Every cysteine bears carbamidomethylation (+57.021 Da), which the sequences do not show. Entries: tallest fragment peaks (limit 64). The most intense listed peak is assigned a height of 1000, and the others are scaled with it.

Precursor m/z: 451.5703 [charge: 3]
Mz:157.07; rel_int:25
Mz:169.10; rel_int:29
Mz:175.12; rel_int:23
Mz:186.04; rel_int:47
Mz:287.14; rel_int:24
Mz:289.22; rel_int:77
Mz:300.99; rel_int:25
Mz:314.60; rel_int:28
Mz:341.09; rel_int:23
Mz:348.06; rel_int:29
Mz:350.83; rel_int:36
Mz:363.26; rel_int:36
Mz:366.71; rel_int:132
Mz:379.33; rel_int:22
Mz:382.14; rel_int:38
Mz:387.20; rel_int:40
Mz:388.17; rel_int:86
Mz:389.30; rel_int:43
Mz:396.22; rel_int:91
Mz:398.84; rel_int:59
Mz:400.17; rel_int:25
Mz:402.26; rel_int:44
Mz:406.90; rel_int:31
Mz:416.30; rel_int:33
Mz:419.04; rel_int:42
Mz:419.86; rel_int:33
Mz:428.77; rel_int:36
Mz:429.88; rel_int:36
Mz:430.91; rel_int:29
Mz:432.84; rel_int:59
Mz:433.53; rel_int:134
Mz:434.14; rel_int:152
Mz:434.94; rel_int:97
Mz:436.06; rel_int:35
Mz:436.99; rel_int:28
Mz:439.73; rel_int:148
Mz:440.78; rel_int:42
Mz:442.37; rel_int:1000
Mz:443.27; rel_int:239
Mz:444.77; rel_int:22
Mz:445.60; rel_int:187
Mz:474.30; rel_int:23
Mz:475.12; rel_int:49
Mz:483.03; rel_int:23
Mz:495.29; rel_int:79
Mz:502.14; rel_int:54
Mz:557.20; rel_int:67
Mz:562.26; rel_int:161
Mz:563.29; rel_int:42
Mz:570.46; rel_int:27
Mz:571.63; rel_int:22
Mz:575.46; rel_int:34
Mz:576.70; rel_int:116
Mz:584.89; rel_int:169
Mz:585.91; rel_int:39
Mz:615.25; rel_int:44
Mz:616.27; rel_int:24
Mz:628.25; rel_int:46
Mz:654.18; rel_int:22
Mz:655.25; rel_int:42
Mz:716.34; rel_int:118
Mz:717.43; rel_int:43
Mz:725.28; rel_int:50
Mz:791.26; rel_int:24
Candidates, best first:
1. ALRSEAM[Dioxidation]SSVAAK (90%)
Modifications: dioxidation on M7 | Calculated mass: 1351.6766 Da | Error: +9.2 ppm | Bond coverage: 7 of 12 | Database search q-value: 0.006 | Source protein: NMDA receptor synaptonuclear signaling and neuronal migration factor (NSMF, Q6X4W1) | Taxon: Homo sapiens | Neutral mass: 1351.689 Da
Identified fragments: {"157.07": "a2", "314.60": "b6^2", "341.09": "b3", "388.17": "y4", "396.22": "b7^2", "439.73": "b8^2", "445.60": "parent-H2O^3", "475.12": "y5", "557.20": "b5", "562.26": "y6", "563.29": "y6 iso1", "584.89": "y11^2", "628.25": "b6", "725.28": "y7", "791.26": "b7"}

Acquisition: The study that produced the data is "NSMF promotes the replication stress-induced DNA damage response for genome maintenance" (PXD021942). Sample source (organism): Homo sapiens. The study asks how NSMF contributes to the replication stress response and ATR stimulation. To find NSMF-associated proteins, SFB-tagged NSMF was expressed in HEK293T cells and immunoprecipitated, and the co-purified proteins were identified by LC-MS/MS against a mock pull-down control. Sample details: strain: HEK293T; material: cell lysate; extract: FLAG-M2 immunoprecipitation, in-gel digest. Cleaved with trypsin. Measured on Orbitrap Fusion Lumos (CID). Fragment m/z values are accurate only to about 0.5.